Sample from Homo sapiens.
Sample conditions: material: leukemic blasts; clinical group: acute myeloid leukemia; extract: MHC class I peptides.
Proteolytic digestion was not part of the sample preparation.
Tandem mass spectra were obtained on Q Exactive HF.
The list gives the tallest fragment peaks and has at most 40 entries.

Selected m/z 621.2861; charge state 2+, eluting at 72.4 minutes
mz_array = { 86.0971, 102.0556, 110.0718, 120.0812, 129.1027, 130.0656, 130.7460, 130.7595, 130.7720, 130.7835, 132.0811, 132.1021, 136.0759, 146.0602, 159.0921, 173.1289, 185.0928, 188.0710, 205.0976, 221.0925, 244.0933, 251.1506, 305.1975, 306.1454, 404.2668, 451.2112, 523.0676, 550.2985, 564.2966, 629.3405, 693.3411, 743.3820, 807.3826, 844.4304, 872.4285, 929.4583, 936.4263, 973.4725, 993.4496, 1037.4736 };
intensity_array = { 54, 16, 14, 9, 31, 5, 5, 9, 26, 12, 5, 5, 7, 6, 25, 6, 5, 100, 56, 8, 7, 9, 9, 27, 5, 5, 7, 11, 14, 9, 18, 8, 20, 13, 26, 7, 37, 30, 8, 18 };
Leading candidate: RM(+15.99)FLENETW
Conf.: 0.99
Molecular formula: C55H80N14O17S
Theoretical neutral mass: 1240.5547 Da
Precursor mass error: +2.4 ppm
Intensity explained: 55%
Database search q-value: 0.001
Protein: Syndetin (VPS50, Q96JG6)
Residues: 461-469
Organism: Homo sapiens
Neutral mass: 1240.558 Da
Stretches of unproven order: R1-F3
Peaks accounted for:
205.10  y1
306.15  y2
451.21  b3
564.30  b4
693.34  b5
807.38  b6
936.43  b7
1037.47  b8
629.34  b5-64
743.38  b6-64
872.43  b7-64
973.47  b8-64
244.09  int. EN
86.10  immonium L/I
102.06  immonium E
120.08  immonium F
159.09  immonium W